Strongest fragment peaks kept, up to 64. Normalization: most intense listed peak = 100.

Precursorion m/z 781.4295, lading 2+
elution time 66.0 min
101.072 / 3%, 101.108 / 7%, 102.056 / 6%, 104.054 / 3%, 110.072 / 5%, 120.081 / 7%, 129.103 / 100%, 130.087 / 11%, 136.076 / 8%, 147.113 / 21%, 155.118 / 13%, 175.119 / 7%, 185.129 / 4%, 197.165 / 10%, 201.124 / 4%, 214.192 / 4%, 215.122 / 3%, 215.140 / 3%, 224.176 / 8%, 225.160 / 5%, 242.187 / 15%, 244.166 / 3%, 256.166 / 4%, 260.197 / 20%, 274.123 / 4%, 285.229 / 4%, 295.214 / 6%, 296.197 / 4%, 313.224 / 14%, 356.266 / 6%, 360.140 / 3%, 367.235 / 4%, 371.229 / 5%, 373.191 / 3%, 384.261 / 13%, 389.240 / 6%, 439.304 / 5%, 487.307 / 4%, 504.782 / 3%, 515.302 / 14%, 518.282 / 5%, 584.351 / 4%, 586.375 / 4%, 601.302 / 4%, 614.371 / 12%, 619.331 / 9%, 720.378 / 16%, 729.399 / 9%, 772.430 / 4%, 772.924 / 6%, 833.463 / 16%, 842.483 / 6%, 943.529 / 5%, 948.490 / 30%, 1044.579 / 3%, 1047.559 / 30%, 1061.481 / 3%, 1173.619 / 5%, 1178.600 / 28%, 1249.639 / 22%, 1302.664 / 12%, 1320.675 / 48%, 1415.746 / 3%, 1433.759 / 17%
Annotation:
- a1+, 101.11
- imm E, 102.06
- imm M, 104.05
- y1-H2O+, 129.10
- y1-NH3+, 130.09
- y1+, 147.11
- int(LA), 185.13
- a2+, 214.19
- int(IT), 215.14
- b2-H2O+, 224.18
- b2-NH3+, 225.16
- b2+, 242.19
- int(LAA), 256.17
- y2+, 260.20
- int(AAM), 274.12
- a3+, 285.23
- b3-H2O+, 295.21
- b3-NH3+, 296.20
- b3+, 313.22
- a4+, 356.27
- int(TEE), 360.14
- b4-NH3+, 367.24
- y3-H2O+, 371.23
- int(AAMV), 373.19
- b4+, 384.26
- y3+, 389.24
- a5+, 487.31
- b5+, 515.30
- y4+, 518.28
- a6+, 586.38
- b6+, 614.37
- y5+, 619.33
- y6+, 720.38
- b7+, 729.40
- prec-H2O++, 772.43
- prec-NH3++, 772.92
- y7+, 833.46
- b8+, 842.48
- b9+, 943.53
- y8+, 948.49
- b10+, 1044.58
- y9+, 1047.56
- b11+, 1173.62
- y10+, 1178.60
- y11+, 1249.64
- b12+, 1302.66
- y12+, 1320.68
- b13+, 1415.75
- y13+, 1433.76
Proposed sequence: KLAAMVDITTEELK
Posterior probability: 99%
Mass error: +0.7 ppm
Neutral mass: 1560.844 Da

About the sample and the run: This one is from Homo sapiens. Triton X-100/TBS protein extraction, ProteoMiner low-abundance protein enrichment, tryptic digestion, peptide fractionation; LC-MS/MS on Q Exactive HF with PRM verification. The proteins were cleaved with trypsin. For these spectra the fragmentation method was HCD.